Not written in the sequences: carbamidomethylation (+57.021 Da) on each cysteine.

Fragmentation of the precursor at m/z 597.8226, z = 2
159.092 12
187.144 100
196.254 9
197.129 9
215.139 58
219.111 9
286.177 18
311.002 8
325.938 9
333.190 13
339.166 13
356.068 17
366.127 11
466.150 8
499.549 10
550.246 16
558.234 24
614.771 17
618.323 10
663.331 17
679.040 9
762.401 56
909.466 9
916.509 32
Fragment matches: a2 at 187.144; b2-H2O at 197.129; b2 at 215.139; int(AF) at 219.111; b3 at 286.177; y4 at 550.246; y5 at 663.331; y6 at 762.401; y7 at 909.466; y8-CH4SO at 916.509
Sequence: TLAFVLPM(+15.99)MR 50%; alternatively TLAFVLPMM(+15.99)R 45%
Protein: Probable ATP-dependent RNA helicase DDX55 homolog (ZK512.2, P34640)
Position in protein: 60-69
Protein's organism: Caenorhabditis elegans
Observed mass: 1193.631 Da

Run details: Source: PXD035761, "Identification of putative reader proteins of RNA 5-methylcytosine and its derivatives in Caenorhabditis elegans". Sampled organism(s): Caenorhabditis elegans. Conditions of this sample: material: whole worm lysate, RNA bait pulldown; time: gravid adult; medium: NGM plates with E. coli HB101. Protein digestion was performed with trypsin. MS/MS acquired on Q Exactive. Fragment peaks have been charge-reduced to 1+ wherever their charge could be determined.